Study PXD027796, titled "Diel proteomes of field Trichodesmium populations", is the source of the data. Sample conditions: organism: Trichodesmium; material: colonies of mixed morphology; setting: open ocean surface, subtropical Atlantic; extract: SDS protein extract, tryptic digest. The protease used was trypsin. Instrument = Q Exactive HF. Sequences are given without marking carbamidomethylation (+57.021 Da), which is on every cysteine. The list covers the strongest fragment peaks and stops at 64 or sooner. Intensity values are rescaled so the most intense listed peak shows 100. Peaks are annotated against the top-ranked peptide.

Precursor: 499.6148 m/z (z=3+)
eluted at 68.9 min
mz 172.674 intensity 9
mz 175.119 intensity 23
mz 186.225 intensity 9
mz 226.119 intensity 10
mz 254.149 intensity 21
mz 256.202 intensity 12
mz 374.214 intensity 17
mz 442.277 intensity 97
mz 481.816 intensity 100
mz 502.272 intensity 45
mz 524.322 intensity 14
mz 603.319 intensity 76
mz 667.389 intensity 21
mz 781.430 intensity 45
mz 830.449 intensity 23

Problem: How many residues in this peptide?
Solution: The peptide is 13 residues long.

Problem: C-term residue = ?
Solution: Arginine, R.

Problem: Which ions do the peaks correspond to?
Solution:
y1	175.119
y3	374.214
y4	502.272
y5	603.319
y7	830.449
b4	442.277
b6	667.389
b7	781.430
internal-PQ	226.119

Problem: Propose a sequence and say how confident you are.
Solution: RATLPQNLTQAQR
Posterior probability: 99%